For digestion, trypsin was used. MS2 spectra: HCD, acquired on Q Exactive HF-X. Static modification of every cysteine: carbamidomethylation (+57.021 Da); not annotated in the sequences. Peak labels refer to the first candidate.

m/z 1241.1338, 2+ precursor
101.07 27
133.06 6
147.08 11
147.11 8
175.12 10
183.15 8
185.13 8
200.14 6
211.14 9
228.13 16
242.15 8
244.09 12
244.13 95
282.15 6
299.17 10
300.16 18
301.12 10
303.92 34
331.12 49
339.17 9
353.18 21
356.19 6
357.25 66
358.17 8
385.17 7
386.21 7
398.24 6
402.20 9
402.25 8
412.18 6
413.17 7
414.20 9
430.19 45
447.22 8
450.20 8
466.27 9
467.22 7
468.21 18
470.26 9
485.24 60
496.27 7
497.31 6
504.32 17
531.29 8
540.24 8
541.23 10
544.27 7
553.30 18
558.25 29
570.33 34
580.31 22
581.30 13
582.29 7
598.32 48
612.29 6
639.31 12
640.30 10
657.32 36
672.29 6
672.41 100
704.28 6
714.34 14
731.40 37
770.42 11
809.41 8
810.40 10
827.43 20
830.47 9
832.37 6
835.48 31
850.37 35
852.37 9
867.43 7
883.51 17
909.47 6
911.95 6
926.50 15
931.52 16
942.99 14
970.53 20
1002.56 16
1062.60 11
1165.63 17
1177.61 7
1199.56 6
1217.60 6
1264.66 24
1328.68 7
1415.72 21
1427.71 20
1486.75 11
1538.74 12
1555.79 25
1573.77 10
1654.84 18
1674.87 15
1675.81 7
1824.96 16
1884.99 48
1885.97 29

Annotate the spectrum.
147.11 y1 +K, 357.25 y3 +PL, 504.32 y4 +F, 672.41 y6 +PA, 835.48 y7 +Y, 1062.60 y9 +NI, 1177.61 y10 +D, 1264.66 y11 +S, 1427.71 y12 +Y, 1555.79 y13 +Q, 1654.84 y14 +V, 1824.96 y16 +GL, 331.12 b3 +SDQ, 430.19 b4 +V, 558.25 b5 +Q, 657.32 b6 +V, 714.34 b7 +G, 827.43 b8 +L, 926.50 b9 +V, 1217.60 b11 +QY, 931.52 y8-NH3, 1538.74 y13-NH3, 412.18 b4-H2O, 413.17 b4-NH3, 540.24 b5-H2O, 541.23 b5-NH3, 639.31 b6-H2O, 640.30 b6-NH3, 809.41 b8-H2O, 810.40 b8-NH3, 909.47 b9-NH3, 402.20 a4, 356.19 int. QVQ, 398.24 int. QVGL, 101.07 Q immonium

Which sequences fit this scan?
SDQVQVGLVQYSDNIYPAFPLK, 99%

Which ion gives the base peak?
The ion observed at m/z 672.41 is y6. It represents the last 6 residues (PAFPLK), charge 1+.

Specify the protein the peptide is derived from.
Collagen alpha-4(VI) chain (Col6a4, A2AX52), residues 269 to 290.